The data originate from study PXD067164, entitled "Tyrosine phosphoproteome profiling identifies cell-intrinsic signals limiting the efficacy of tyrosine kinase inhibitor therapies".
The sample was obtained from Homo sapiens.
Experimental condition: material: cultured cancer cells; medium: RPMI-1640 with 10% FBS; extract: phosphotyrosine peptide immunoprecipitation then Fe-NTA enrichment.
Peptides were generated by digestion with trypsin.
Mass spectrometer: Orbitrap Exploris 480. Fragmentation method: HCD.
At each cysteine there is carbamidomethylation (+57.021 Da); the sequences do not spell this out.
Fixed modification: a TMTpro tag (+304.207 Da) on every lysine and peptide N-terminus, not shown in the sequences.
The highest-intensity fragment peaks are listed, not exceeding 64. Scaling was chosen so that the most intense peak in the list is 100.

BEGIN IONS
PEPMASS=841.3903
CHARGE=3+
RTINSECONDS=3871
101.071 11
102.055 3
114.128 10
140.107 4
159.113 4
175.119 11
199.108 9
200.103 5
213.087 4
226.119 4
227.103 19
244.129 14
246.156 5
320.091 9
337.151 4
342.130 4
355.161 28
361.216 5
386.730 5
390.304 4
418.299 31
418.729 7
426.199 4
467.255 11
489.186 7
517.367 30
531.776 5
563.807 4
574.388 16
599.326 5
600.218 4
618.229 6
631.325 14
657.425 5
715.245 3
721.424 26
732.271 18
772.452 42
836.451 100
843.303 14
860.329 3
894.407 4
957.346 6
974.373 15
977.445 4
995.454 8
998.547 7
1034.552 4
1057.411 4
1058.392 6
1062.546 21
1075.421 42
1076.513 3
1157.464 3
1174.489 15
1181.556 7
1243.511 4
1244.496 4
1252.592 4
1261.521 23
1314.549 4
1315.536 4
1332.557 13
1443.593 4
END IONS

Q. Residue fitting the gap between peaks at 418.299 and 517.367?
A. Observed 99.068, residue mass 99.068, matched to valine (V).

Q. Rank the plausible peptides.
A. LVGM[Oxidation]DPEQASVTNQNEY[Phospho]AR, very strong, 99%

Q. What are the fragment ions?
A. imm. Q 101.071 | imm. E 102.055 | y1 175.119 | int PE-CO 199.108 | int QA 200.103 | int DP 213.087 | int PE 227.103 | y2 246.156 | int GM[Oxidation]D 320.091 | int PEQ-H2O 337.151 | int DPE 342.130 | int PEQ 355.161 | a1 390.304 | b1 418.299 | int PEQA 426.199 | y3 489.186 | b2 517.367 | b3 574.388 | y4-H2O 600.218 | y4 618.229 | b4-CH4SO 657.425 | y5-NH3 715.245 | b4 721.424 | y5 732.271 | b5-CH4SO 772.452 | b5 836.451 | y6-NH3 843.303 | y6 860.329 | y7-NH3 957.346 | y7 974.373 | b7-CH4SO 998.547 | a7 1034.552 | y8-H2O 1057.411 | y8-NH3 1058.392 | b7 1062.546 | y8 1075.421 | y9-NH3 1157.464 | y9 1174.489 | y10-H2O 1243.511 | y10-NH3 1244.496 | y10 1261.521 | y11-H2O 1314.549 | y11-NH3 1315.536 | y11 1332.557 | y12-NH3 1443.593

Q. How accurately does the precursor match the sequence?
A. Since the calculated m/z is 841.3900, the error works out to +0.4 ppm.